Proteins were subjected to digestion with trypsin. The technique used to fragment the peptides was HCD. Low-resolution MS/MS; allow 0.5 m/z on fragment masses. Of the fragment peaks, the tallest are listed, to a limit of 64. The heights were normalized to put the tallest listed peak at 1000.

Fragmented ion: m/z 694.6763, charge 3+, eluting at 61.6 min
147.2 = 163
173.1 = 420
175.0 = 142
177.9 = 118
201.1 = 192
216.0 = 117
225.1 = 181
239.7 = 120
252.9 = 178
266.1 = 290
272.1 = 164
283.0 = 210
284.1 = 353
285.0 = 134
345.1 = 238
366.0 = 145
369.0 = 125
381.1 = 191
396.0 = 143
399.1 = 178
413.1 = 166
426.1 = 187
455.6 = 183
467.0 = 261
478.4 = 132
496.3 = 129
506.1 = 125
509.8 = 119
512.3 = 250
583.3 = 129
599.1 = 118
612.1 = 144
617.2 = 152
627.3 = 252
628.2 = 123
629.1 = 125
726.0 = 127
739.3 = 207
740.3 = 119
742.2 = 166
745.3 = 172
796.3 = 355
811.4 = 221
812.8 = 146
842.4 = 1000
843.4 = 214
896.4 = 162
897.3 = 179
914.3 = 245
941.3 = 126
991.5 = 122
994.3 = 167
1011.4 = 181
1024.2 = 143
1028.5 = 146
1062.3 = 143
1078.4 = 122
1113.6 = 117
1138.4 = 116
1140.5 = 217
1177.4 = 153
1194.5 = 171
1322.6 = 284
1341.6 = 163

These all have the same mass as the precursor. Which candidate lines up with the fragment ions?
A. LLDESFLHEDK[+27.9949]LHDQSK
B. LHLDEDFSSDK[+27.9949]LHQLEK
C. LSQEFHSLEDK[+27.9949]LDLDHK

Answer: C, LSQEFHSLEDK[+27.9949]LDLDHK. How many b and y ions match? 2 for A, 2 for B and 16 for C.

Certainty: fairly confident
Matched peaks:
| m/z | ion |
|---|---|
| 842.4 | b(14)^2+ |
| 173.1 | a(2) |
| 284.1 | y(2) |
| 266.1 | y(2)-H2O |
| 1322.6 | y(11)-H2O |
| 627.3 | y(5) |
| 512.3 | y(4) |
| 811.4 | b(7)-H2O |
| 1140.5 | y(9) |
| 739.3 | y(12)^2+ |
| 201.1 | b(2) |
| 381.1 | y(9)^3+ or y(3)-H2O |
| 1011.4 | y(8) |
| 399.1 | y(3) |
| 742.2 | b(6) |
| 147.2 | y(1) |
| 896.4 | y(7) |
| 812.8 | y(13)^2+ |
| 941.3 | y(15)^2+ |
| 506.1 | y(8)^2+ |
| 628.2 | y(5) M+1 |
| 740.3 | y(6) |